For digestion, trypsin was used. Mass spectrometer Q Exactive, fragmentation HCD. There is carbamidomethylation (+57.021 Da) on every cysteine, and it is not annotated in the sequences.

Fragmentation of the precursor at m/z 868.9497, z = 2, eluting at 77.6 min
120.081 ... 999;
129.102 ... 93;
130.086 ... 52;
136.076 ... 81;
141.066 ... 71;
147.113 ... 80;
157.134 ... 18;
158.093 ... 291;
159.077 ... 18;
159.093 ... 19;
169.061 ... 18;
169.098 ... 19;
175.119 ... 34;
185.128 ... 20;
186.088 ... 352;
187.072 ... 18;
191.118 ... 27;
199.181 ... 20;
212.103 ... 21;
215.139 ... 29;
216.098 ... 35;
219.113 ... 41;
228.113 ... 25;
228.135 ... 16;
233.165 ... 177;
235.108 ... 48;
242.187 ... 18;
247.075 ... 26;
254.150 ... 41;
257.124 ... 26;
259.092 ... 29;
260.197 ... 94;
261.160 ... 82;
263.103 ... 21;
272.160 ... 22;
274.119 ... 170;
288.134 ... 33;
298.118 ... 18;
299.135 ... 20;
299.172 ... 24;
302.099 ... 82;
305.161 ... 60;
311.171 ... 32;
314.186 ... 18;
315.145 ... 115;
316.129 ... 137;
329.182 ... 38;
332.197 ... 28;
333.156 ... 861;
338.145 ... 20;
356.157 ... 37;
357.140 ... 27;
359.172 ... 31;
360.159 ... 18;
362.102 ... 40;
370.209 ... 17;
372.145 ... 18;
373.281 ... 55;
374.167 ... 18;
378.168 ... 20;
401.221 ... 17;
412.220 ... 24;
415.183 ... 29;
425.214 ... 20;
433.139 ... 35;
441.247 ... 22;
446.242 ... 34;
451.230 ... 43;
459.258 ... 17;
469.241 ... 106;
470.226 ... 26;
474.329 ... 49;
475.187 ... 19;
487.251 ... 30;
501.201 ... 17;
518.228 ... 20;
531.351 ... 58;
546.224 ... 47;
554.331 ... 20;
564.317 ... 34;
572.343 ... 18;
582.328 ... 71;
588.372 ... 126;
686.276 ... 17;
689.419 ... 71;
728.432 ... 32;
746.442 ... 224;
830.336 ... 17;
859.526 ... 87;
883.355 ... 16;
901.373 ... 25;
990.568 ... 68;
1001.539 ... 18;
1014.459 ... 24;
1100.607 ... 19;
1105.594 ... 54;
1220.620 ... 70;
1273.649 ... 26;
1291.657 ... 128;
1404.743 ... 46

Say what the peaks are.
y1+ +K at 147.113 | y2+ +L at 260.197 | y3+ +L at 373.281 | y4+ +T at 474.329 | y5+ +G at 531.351 | y6+ +G at 588.372 | y7+ +T at 689.419 | y8+ +G at 746.442 | y9+ +L at 859.526 | y10+ +M at 990.568 | y11+ +D at 1105.594 | y12+ +D at 1220.620 | y13+ +A at 1291.657 | y14+ +I at 1404.743 | b2+ +NA at 186.088 | b3+ +F at 333.156 | b4+ +I at 446.242 | y1-H2O+ at 129.102 | y1-NH3+ at 130.086 | y2-H2O+ at 242.187 | y8-H2O+ at 728.432 | y13-H2O+ at 1273.649 | b2-NH3+ at 169.061 | b3-H2O+ at 315.145 | b3-NH3+ at 316.129 | a2+ at 158.093 | a3+ at 305.161 | int(GT-H2O) at 141.066 | int(IA-CO) at 157.134 | int(GT) at 159.077 | int(IA) at 185.128 | int(AD) at 187.072 | int(AF-CO) at 191.118 | int(TL) at 215.139 | int(GTG) at 216.098 | int(AF) at 219.113 | int(FI-CO) at 233.165 | int(DM) at 247.075 | int(LGT-H2O) at 254.150 | int(FI) at 261.160 | int(LGT) at 272.160 | int(ADD) at 302.099 | int(LGTG) at 329.182 | int(AFI) at 332.197 | int(DML) at 360.159 | int(DDM) at 362.102 | int(IADD) at 415.183 | int(ADDM) at 433.139 | int(DDML) at 475.187 | F immonium at 120.081

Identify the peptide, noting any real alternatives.
NAFIADDMLGTGGTLLK, probability 0.99

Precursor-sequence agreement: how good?
We calculate m/z 868.9480, so the error is +1.9 ppm.

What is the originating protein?
ribose-phosphate diphosphokinase (prs, Q73J53), residues 299 to 315.